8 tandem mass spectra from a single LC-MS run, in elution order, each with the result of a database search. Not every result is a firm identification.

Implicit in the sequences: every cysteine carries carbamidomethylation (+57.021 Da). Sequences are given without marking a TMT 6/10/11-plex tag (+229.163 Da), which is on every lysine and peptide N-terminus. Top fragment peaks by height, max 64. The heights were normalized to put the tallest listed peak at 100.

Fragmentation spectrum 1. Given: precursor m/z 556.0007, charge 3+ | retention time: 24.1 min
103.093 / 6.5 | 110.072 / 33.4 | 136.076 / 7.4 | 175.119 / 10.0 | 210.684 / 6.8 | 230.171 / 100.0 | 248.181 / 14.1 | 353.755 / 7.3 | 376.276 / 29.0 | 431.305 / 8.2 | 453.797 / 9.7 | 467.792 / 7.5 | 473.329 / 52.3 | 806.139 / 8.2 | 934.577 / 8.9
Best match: KFAEMQPK (0.85)
Annotated peaks: 230.171 is tag ion; 376.276 is y1+; 467.792 is b4++; 473.329 is y2+; 934.577 is b4+

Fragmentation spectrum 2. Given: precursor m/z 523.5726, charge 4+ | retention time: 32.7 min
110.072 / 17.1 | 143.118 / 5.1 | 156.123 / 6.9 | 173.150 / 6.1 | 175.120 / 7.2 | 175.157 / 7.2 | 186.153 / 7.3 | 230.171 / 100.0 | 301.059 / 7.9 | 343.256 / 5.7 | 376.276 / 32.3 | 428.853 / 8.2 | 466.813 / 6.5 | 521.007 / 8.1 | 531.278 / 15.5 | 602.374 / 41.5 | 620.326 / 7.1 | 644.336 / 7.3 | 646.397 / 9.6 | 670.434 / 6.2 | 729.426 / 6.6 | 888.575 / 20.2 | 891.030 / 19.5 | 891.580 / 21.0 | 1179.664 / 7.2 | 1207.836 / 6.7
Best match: WDKPFKPEK (0.65)
Annotated peaks: 230.171 is tag ion; 376.276 is y1+; 521.007 is y7+++; 531.278 is b2+; 602.374 is y3+

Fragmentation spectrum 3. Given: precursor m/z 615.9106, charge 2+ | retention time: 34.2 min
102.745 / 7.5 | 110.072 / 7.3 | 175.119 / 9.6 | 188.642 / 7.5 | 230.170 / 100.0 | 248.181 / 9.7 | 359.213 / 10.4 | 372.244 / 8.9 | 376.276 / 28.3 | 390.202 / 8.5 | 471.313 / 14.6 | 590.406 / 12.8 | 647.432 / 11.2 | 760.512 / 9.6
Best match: AAVIGLTK (0.95)
Annotated peaks: 230.170 is tag ion; 372.244 is b2+; 376.276 is y1+; 471.313 is b3+; 590.406 is y3+; 647.432 is y4+; 760.512 is y5+

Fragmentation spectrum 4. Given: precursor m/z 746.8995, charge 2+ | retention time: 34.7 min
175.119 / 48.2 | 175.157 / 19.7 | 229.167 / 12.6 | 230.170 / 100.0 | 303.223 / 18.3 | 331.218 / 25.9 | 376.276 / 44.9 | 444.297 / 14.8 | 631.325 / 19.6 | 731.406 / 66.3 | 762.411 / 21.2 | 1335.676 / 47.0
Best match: not identified

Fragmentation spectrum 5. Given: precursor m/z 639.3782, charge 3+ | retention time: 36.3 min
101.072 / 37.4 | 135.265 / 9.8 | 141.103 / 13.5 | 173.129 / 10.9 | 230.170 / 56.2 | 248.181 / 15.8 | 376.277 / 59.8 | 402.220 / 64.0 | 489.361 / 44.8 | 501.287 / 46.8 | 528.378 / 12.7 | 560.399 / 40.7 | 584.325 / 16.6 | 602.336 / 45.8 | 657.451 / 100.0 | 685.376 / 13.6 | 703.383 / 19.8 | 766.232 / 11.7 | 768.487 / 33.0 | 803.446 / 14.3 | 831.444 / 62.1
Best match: no peptide assigned
Some peaks fit a peptide that may have been co-isolated: GDVTTQVSLQPALK [z=3] - 376.277 is y1+; 402.220 is b2+; 489.361 is y2+; 501.287 is b3+; 560.399 is y3+; 602.336 is b4+; 657.451 is y4+; 703.383 is b5+; 831.444 is b6+

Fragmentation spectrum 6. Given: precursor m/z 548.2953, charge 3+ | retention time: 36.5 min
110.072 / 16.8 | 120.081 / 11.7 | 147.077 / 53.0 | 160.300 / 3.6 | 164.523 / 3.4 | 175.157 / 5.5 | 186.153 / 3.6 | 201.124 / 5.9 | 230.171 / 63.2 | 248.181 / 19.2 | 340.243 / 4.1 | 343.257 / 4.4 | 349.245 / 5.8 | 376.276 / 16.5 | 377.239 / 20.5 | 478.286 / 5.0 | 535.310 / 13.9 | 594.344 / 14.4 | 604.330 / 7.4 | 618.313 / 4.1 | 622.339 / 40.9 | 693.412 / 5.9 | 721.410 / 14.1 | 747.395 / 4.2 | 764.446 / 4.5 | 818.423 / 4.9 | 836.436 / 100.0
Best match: no confident match

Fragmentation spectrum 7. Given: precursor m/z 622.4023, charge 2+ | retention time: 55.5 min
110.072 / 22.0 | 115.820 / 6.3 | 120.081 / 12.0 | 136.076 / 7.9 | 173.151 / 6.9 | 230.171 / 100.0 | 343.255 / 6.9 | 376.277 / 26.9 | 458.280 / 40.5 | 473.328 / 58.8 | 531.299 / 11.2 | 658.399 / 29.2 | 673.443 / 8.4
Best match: IDLSLPK (0.85); else LDLSLPK (0.05)
Mass alone cannot separate the I and L versions.
Annotated peaks for the first candidate: 230.171 is tag ion; 343.255 is b1+; 376.277 is y1+; 458.280 is b2+; 473.328 is y2+; 658.399 is b4+; 673.443 is y4+

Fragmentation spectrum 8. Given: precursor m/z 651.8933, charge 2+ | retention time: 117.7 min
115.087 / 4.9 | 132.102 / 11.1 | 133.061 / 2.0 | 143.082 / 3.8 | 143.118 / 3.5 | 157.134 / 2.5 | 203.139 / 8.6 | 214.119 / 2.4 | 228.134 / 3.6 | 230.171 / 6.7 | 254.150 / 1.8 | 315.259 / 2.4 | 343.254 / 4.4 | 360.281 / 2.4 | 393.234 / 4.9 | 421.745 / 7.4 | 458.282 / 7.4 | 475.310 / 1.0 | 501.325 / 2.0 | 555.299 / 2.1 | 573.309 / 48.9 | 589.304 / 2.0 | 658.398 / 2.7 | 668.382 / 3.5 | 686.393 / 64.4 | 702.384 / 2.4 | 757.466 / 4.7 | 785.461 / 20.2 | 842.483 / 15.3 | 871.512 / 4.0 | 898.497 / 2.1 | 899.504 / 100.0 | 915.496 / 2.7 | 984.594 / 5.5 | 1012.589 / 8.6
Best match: unassigned

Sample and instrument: Sample origin: Danio rerio. Sample conditions: material: liver; time: 21 days exposure. Protein digestion was performed with trypsin. Data acquired on Q Exactive.